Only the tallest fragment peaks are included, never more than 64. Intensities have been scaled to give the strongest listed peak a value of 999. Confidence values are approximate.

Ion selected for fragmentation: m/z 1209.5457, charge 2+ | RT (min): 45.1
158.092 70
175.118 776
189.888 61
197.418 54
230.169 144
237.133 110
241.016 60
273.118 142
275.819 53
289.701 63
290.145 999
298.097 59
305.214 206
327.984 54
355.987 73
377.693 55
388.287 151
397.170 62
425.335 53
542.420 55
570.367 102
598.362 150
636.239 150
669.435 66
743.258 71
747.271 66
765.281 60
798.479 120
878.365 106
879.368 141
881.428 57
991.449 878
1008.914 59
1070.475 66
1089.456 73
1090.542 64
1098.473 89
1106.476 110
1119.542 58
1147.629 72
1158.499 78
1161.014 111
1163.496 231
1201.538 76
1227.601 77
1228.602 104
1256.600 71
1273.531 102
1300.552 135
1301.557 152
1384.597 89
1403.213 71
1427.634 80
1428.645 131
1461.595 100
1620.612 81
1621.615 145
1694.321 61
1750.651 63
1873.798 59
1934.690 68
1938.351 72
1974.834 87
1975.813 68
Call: VHK[TMTpro]EC[Carbamidomethyl]C[Carbamidomethyl]HGDLLEC[Carbamidomethyl]ADDR (confident, 99%)
Elemental formula: C91[13C]7H157N29[15N]2O34S3
Calculated mass: 2417.0847 Da
Mass error: -3.2 ppm
Cleavages seen: 12 of 16
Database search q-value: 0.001
Measured neutral mass: 2417.077 Da
Fragment ions:
m/z 158.092: y1-17
m/z 175.118: y1
m/z 237.133: b2
m/z 273.118: y2-17
m/z 290.145: y2
m/z 298.097: internal C[Carbamidomethyl]H
m/z 305.214: cleaved tag
m/z 570.367: internal HK[TMTpro]
m/z 636.239: y5
m/z 669.435: b3
m/z 747.271: y6-18
m/z 765.281: y6
m/z 798.479: b4
m/z 878.365: y7
m/z 991.449: y8
m/z 1089.456: y9-17
m/z 1106.476: y9
m/z 1163.496: y10
m/z 1300.552: y11
m/z 1301.557: y11 M+1
m/z 1427.634: b9
m/z 1428.645: b9 M+1
m/z 1620.612: y13
m/z 1621.615: y13 M+1

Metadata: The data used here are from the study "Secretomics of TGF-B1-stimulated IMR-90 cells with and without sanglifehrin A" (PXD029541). The sample is from Homo sapiens. Conditions of this sample: strain: IMR-90; material: lung fibroblast culture supernatant (secretome); method: TMT multiplexed, Orbitrap Fusion Lumos; extract: tryptic peptides. The digest was prepared with trypsin.